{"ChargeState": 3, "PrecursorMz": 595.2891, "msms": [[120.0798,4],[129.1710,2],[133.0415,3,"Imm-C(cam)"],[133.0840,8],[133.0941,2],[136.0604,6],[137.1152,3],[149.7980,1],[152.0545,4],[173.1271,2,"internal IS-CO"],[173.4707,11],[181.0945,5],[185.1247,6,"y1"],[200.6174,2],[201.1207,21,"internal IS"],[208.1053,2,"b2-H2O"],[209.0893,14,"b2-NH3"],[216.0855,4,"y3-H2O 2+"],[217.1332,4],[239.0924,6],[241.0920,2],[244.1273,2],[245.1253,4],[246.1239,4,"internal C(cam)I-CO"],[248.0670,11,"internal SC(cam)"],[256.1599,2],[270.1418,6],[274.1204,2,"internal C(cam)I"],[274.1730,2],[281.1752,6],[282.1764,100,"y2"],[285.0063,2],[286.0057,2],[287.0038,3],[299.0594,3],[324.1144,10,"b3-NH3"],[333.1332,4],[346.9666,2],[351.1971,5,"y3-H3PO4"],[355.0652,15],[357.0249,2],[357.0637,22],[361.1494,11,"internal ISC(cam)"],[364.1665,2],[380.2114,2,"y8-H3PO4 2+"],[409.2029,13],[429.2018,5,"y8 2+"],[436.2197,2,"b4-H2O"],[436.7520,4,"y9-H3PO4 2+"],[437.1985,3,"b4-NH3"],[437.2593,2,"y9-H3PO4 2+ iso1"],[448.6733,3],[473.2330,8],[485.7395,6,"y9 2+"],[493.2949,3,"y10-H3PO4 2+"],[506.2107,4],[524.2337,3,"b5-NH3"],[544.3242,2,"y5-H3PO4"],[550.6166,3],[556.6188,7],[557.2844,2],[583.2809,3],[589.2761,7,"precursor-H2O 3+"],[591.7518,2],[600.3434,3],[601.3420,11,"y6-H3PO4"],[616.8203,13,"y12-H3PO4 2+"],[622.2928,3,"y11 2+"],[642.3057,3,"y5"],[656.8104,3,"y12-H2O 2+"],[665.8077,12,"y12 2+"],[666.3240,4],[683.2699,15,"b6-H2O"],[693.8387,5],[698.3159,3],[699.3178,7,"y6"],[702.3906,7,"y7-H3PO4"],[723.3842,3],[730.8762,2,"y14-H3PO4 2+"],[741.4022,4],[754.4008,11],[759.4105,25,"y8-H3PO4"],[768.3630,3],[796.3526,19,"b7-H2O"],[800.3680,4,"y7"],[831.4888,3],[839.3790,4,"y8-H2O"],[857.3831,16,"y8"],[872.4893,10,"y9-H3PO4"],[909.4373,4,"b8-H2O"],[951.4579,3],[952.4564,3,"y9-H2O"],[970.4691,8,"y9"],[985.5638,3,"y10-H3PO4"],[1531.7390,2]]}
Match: QPDISC(cam)ILGTGGK(+8)S(ph)PR(+10), probability 99%
Modified residues: carbamidomethylation on C6, a heavy SILAC label on K13, phosphorylation on S14 and a heavy SILAC label on R16
Theoretical neutral mass: 1782.8455 Da
Precursor mass error: +0.0 ppm
Matched intensity: 64%
Source protein: Nuclear pore complex protein Nup107 (NUP107, P57740)
Location: 73-88
Measured neutral mass: 1782.845 Da

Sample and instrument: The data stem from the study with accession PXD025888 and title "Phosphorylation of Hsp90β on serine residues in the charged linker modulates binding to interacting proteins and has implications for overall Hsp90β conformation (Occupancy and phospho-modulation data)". Organism(s): Homo sapiens. The mass spectrometer was Orbitrap Fusion.